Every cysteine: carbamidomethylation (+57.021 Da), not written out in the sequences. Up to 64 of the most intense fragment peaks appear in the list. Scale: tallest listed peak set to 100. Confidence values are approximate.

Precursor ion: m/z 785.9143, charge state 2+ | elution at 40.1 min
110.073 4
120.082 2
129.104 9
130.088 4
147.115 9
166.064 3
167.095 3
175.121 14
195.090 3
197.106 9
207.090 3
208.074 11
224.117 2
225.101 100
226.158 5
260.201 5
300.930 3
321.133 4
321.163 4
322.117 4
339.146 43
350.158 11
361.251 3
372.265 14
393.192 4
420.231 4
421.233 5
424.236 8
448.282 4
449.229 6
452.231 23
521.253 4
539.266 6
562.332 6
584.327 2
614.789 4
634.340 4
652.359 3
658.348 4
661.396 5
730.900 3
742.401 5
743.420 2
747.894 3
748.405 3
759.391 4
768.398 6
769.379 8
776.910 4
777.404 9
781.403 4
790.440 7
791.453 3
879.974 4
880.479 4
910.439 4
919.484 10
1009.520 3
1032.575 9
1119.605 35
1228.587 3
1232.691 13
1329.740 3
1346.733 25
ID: SHNISLEEVNSTIK
Match confidence: good, 90%
Error: +9.0 ppm; Matched intensity: 70%; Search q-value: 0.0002; Source protein: Divalent metal cation transporter MntH (mntH, A0A7Z8G402); Position in protein: 16-29; Precursor neutral mass: 1569.814 Da; Order taken from the database: none
Fragment annotation:
ion	m/z
imm(H)	110.07
y1-H2O	129.10
y1-NH3	130.09
y1	147.12
a2	197.11
b2-H2O	207.09
b2	225.10
y2	260.20
b3-H2O	321.13
b3-NH3	322.12
b3	339.15
y3	361.25
a4	424.24
y4	448.28
b4	452.23
b5-H2O	521.25
b5	539.27
y5	562.33
b6-H2O	634.34
y6	661.40
y13^2+	742.40
parent-H2O^2+	776.91
parent-NH3^2+	777.40
y7	790.44
b8	910.44
y8	919.48
y9	1032.58
y10	1119.61
y11	1232.69
y12	1346.73

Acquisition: Conditions of this sample: material: bacterial cells; medium: meat simulation medium; time: exponential growth phase. Digest: trypsin. Precursors were fragmented using HCD; instrument: Q Exactive HF-X.